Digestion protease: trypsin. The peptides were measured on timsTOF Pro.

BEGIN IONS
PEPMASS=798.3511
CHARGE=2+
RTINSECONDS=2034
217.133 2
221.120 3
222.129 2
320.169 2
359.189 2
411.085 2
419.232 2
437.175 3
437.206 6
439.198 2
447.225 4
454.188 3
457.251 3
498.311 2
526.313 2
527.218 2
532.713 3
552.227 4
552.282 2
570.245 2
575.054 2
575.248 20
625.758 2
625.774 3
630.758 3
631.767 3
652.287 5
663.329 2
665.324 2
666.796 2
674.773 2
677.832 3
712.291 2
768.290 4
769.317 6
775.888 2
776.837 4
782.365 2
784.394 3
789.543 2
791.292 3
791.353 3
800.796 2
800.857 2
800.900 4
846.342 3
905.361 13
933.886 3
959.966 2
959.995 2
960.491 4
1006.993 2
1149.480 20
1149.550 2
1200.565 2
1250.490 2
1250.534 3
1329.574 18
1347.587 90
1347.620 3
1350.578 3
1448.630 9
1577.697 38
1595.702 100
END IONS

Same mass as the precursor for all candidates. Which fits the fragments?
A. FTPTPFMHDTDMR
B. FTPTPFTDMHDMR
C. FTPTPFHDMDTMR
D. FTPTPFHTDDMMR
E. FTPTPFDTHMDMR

D - FTPTPFHTDDMMR. Series b and y, matched ions: 8 for A, 8 for B, 9 for C, 11 for D and 9 for E.

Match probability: 0.99
Ion assignments: {"419.23": "a4", "437.21": "y3", "447.23": "b4", "552.23": "y4", "575.25": "y9²⁺", "625.77": "y10²⁺", "768.29": "y6", "905.36": "y7", "1149.48": "y9", "1250.53": "y10", "1329.57": "y11-H2O", "1347.59": "y11", "1448.63": "y12", "1595.70": "precursor"}